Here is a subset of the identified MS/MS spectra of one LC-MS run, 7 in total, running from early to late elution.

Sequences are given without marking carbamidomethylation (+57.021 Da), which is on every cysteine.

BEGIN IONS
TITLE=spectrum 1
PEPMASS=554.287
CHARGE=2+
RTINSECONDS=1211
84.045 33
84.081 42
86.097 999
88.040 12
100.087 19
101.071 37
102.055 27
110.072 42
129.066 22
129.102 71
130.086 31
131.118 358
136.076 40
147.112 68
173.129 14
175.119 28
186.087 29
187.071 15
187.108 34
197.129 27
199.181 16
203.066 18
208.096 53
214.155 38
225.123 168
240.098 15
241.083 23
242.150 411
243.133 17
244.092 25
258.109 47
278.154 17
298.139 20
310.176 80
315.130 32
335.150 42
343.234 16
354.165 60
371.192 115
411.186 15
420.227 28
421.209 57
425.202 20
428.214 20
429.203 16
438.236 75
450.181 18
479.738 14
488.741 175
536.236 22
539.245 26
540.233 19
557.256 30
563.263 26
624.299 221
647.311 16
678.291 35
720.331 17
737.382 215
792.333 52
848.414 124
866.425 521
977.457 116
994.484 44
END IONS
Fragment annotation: 147.112 [y(1)+] | 310.176 [y(2)+] | 438.236 [y(3)+] | 624.299 [y(5)+] | 737.382 [y(6)+] | 866.425 [y(7)+] | 994.484 [y(8)+] | 242.150 [b(2)+] | 371.192 [b(3)+] | 129.102 [y(1)-H2O+] | 130.086 [y(1)-NH3+] | 420.227 [y(3)-H2O+] | 421.209 [y(3)-NH3+] | 536.236 [y(4)-NH3+] | 848.414 [y(7)-H2O+] | 425.202 [y(7)-NH3++] | 977.457 [y(8)-NH3+] | 488.741 [y(8)-H2O++] | 225.123 [b(2)-NH3+] | 354.165 [b(3)-NH3+] | 214.155 [a(2)+] | 187.071 [AD internal] | 240.098 [QE-H2O internal] | 243.133 [EL internal] | 244.092 [DQ internal] | 258.109 [QE internal] | 315.130 [ADQ internal] | 428.214 [LADQ internal] | 84.045 [imm(E-H2O)] | 84.081 [imm(K-NH3)] | 86.097 [imm(L/I)] | 88.040 [imm(D)] | 101.071 [imm(Q)] | 102.055 [imm(E)] | 136.076 [imm(Y)]
Candidates, best first:
  LQELADQYK	99%

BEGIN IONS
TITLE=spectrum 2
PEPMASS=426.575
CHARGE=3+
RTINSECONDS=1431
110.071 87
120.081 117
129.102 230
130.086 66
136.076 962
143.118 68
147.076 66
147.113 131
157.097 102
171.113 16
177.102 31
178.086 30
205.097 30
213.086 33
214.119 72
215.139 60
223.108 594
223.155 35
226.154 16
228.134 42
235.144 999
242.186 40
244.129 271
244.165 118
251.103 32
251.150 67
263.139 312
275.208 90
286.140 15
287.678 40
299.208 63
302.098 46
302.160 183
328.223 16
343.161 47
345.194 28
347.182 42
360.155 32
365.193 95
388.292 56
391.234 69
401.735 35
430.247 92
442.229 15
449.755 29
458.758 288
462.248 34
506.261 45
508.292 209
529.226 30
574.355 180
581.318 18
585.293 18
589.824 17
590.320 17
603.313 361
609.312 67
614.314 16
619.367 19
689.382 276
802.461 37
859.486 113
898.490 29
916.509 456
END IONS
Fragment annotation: 147.113 [y(1)+] | 275.208 [y(2)+] | 388.292 [y(3)+] | 574.355 [y(5)+] | 287.678 [y(5)++] | 689.382 [y(6)+] | 345.194 [y(6)++] | 802.461 [y(7)+] | 401.735 [y(7)++] | 859.486 [y(8)+] | 430.247 [y(8)++] | 916.509 [y(9)+] | 458.758 [y(9)++] | 508.292 [y(10)++] | 589.824 [y(11)++] | 263.139 [b(2)+] | 129.102 [y(1)-H2O+] | 130.086 [y(1)-NH3+] | 898.490 [y(9)-H2O+] | 449.755 [y(9)-H2O++] | 235.144 [a(2)+] | 143.118 [GL-CO internal] | 157.097 [VG internal] | 171.113 [GL internal] | 214.119 [VGG internal] | 228.134 [GGL internal] | 242.186 [IK internal] | 286.140 [GLD internal] | 302.098 [DGE internal] | 343.161 [GGLD internal] | 136.076 [imm(Y)] | 590.320 [y(11)++ isotope]
Candidates, best first:
  VYVGGLDGEIKK	99%

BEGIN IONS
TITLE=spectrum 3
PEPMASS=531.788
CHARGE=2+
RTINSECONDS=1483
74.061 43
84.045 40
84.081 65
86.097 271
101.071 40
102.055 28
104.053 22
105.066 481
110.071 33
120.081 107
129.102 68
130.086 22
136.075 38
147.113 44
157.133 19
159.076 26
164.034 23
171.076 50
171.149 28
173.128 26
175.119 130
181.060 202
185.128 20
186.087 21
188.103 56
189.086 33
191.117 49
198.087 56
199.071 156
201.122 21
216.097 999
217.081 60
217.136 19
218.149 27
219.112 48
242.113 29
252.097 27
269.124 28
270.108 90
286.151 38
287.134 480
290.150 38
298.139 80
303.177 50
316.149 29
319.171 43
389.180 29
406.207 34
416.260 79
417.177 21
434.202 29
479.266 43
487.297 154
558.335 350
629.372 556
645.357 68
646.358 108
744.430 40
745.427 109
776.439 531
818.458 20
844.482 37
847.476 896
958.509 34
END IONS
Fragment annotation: 175.119 [y(1)+] | 303.177 [y(2)+] | 416.260 [y(3)+] | 487.297 [y(4)+] | 558.335 [y(5)+] | 629.372 [y(6)+] | 776.439 [y(7)+] | 847.476 [y(8)+] | 216.097 [b(2)+] | 287.134 [b(3)+] | 434.202 [b(4)+] | 286.151 [y(2)-NH3+] | 958.509 [y(9)-NH3+] | 198.087 [b(2)-H2O+] | 199.071 [b(2)-NH3+] | 269.124 [b(3)-H2O+] | 270.108 [b(3)-NH3+] | 417.177 [b(4)-NH3+] | 188.103 [a(2)+] | 406.207 [a(4)+] | 157.133 [AL-CO internal] | 185.128 [AL internal] | 191.117 [AF-CO internal] | 219.112 [AF internal] | 290.150 [AFA internal] | 84.045 [imm(Q-NH3)] | 86.097 [imm(L/I)] | 101.071 [imm(Q)] | 120.081 [imm(F)]
Candidates, best first:
  SQAFAAALQR	99%

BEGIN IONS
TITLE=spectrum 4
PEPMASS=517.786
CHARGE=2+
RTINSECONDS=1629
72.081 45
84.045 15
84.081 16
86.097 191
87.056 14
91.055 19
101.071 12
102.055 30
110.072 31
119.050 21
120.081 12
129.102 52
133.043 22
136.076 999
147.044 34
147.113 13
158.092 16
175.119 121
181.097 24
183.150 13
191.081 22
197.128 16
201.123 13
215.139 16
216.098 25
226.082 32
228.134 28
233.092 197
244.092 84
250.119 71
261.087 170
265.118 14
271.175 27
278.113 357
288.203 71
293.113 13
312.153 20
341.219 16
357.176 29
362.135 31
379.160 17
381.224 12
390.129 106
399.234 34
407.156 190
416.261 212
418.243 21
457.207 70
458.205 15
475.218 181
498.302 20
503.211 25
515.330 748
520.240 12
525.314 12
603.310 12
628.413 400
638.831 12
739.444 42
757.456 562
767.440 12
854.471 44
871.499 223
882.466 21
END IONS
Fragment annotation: 175.119 [y(1)+] | 288.203 [y(2)+] | 416.261 [y(3)+] | 515.330 [y(4)+] | 628.413 [y(5)+] | 757.456 [y(6)+] | 871.499 [y(7)+] | 278.113 [b(2)+] | 407.156 [b(3)+] | 520.240 [b(4)+] | 158.092 [y(1)-NH3+] | 271.175 [y(2)-NH3+] | 399.234 [y(3)-NH3+] | 498.302 [y(4)-NH3+] | 739.444 [y(6)-H2O+] | 854.471 [y(7)-NH3+] | 261.087 [b(2)-NH3+] | 390.129 [b(3)-NH3+] | 503.211 [b(4)-NH3+] | 250.119 [a(2)+] | 379.160 [a(3)+] | 216.098 [NE-CO internal] | 226.082 [NE-H2O internal] | 228.134 [VQ internal] | 244.092 [NE internal] | 341.219 [IVQ internal] | 357.176 [NEI internal] | 72.081 [imm(V)] | 84.045 [imm(E-H2O)] | 86.097 [imm(L/I)] | 87.056 [imm(N)] | 101.071 [imm(Q)] | 102.055 [imm(E)] | 136.076 [imm(Y)]
Candidates, best first:
  YNEIVQLR	99%

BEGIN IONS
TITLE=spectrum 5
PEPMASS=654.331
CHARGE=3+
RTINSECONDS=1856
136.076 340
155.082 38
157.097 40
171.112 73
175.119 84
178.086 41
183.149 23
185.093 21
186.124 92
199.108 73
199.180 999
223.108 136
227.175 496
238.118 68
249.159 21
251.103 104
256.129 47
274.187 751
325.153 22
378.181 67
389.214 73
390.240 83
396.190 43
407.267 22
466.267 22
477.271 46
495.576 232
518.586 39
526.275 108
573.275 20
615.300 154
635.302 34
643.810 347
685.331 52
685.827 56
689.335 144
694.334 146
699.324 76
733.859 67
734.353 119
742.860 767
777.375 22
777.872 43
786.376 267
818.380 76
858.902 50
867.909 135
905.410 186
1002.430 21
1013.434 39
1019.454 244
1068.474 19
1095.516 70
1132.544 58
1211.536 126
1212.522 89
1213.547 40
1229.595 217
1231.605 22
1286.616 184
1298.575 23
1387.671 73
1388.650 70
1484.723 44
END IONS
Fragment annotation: 175.119 [y(1)+] | 274.187 [y(2)+] | 389.214 [y(3)+] | 526.275 [y(4)+] | 689.335 [y(5)+] | 818.380 [y(6)+] | 905.410 [y(7)+] | 1019.454 [y(8)+] | 1132.544 [y(9)+] | 1229.595 [y(10)+] | 615.300 [y(10)++] | 1286.616 [y(11)+] | 643.810 [y(11)++] | 1387.671 [y(12)+] | 694.334 [y(12)++] | 1484.723 [y(13)+] | 742.860 [y(13)++] | 786.376 [y(14)++] | 867.909 [y(15)++] | 227.175 [b(2)+] | 390.240 [b(3)+] | 477.271 [b(4)+] | 1002.430 [y(8)-NH3+] | 635.302 [y(11)-NH3++] | 685.331 [y(12)-H2O++] | 685.827 [y(12)-NH3++] | 733.859 [y(13)-H2O++] | 734.353 [y(13)-NH3++] | 777.375 [y(14)-H2O++] | 858.902 [y(15)-H2O++] | 199.180 [a(2)+] | 155.082 [GP internal] | 157.097 [SP-CO internal] | 171.112 [PT-CO internal] | 185.093 [SP internal] | 199.108 [PT internal] | 223.108 [YS-CO internal] | 238.118 [PTG-H2O internal] | 251.103 [YS internal] | 256.129 [PTG internal] | 466.267 [PTGPI internal] | 136.076 [imm(Y)]
Candidates, best first:
  LIYSPTGPINSEYHDVR	99%

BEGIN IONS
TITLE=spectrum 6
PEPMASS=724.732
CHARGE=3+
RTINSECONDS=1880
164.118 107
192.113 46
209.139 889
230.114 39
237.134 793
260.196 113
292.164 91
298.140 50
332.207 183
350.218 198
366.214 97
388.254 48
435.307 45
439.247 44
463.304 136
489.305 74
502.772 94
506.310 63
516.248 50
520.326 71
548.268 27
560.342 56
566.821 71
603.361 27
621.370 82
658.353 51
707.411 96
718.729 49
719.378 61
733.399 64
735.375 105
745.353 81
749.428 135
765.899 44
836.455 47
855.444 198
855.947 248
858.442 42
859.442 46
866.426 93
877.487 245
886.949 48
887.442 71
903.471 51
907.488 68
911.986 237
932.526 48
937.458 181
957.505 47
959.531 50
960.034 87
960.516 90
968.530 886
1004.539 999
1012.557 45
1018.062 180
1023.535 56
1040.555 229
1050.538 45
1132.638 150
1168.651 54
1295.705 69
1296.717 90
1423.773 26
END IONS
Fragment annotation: 260.196 [y(2)+] | 388.254 [y(3)+] | 489.305 [y(4)+] | 560.342 [y(5)+] | 707.411 [y(6)+] | 836.455 [y(7)+] | 907.488 [y(8)+] | 1004.539 [y(9)+] | 502.772 [y(9)++] | 1132.638 [y(10)+] | 566.821 [y(10)++] | 1295.705 [y(11)+] | 1423.773 [y(12)+] | 855.444 [y(15)++] | 911.986 [y(16)++] | 968.530 [y(17)++] | 1018.062 [y(18)++] | 237.134 [b(2)+] | 350.218 [b(3)+] | 463.304 [b(4)+] | 520.326 [b(5)+] | 621.370 [b(6)+] | 749.428 [b(7)+] | 877.487 [b(8)+] | 439.247 [b(8)++] | 1040.555 [b(9)+] | 1168.651 [b(10)+] | 733.399 [b(13)++] | 903.471 [y(16)-NH3++] | 959.531 [y(17)-H2O++] | 960.034 [y(17)-NH3++] | 332.207 [b(3)-H2O+] | 603.361 [b(6)-H2O+] | 366.214 [b(7)-H2O++] | 1023.535 [b(9)-NH3+] | 209.139 [a(2)+] | 435.307 [a(4)+] | 1012.557 [a(9)+] | 718.729 [prec-H2O+++] | 230.114 [TQ internal] | 292.164 [YK internal] | 298.140 [PAE internal] | 516.248 [PAEFA internal] | 855.947 [y(15)++ isotope] | 1296.717 [y(11)+ isotope]
Candidates, best first:
  HVILGTQQYKPAEFATQIK	99%

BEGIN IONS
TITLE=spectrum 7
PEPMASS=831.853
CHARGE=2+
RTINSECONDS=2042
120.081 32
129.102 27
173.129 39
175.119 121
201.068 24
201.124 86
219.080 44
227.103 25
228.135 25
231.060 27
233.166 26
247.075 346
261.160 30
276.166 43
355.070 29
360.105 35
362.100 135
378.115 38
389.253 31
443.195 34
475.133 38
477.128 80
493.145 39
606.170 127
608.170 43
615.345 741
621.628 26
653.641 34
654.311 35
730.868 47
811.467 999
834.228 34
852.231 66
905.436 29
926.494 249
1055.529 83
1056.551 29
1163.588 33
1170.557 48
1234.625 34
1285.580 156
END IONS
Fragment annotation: 175.119 [y(1)+] | 276.166 [y(2)+] | 389.253 [y(3)+] | 615.345 [y(5)+] | 811.467 [y(7)+] | 926.494 [y(8)+] | 1055.529 [y(9)+] | 1170.557 [y(10)+] | 1285.580 [y(11)+] | 247.075 [b(2)+] | 378.115 [b(3)+] | 493.145 [b(4)+] | 608.170 [b(5)+] | 852.231 [b(7)+] | 360.105 [b(3)-H2O+] | 475.133 [b(4)-H2O+] | 834.228 [b(7)-H2O+] | 219.080 [a(2)+] | 227.103 [PE internal] | 231.060 [DD internal] | 362.100 [DMD internal] | 477.128 [DMDD internal]
Candidates, best first:
  MDMDDEDPVPEITR	99%

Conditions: Species of origin: Nezara viridula. The sample: material: salivary glands; sex and stage: mature female; extract: soluble protein extract, trypsin digest. Digestion was done with trypsin. Spectrometer: Q Exactive Plus.